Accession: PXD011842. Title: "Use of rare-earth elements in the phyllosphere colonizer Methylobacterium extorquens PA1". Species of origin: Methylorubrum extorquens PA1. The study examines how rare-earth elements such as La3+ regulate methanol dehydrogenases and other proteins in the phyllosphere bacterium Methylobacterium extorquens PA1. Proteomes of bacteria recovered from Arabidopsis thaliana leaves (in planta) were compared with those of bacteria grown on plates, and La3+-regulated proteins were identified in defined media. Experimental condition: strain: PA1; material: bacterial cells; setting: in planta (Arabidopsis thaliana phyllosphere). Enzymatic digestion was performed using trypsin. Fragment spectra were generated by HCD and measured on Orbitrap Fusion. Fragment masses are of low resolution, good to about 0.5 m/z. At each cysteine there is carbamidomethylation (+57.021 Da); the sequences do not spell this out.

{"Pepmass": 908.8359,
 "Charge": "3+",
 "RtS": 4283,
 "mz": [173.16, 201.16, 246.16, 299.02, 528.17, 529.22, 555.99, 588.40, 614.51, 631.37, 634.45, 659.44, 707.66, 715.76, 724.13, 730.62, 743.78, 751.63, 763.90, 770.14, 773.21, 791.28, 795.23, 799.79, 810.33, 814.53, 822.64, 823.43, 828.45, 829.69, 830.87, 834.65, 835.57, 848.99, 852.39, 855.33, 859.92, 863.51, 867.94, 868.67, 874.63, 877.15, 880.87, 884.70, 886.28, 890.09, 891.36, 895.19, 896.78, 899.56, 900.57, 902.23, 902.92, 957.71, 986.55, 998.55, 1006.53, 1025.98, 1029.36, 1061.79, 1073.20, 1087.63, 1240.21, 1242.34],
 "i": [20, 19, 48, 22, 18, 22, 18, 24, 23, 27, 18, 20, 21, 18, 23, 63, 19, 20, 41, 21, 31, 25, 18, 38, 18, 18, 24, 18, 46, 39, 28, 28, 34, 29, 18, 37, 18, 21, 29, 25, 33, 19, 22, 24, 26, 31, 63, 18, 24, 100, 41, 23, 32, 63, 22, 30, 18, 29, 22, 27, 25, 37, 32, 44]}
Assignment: IQGISFGLRDPAAAEAAVQVAAVKDAR
Estimated confidence: 99%
Theoretical neutral mass: 2723.4719 Da | Precursor mass error: +5.1 ppm | Intensity explained: 27% | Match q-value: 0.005 | Observed mass: 2723.486 Da | Stretches of unproven order: I1-Q2, G3-R9, P11-E15, Q19-V20, V23-D25, A26-R27
Assignments: 246.16 (y2), 529.22 (y10^2+), 588.40 (y5), 659.44 (y6), 730.62 (y7), 763.90 (b15^2+), 799.79 (b16^2+), 877.15 (y18^2+), 884.70 (b18^2+), 902.92 (p-H2O^3+), 957.71 (y9), 1087.63 (b10), 1240.21 (b25^2+), 1242.34 (y25^2+)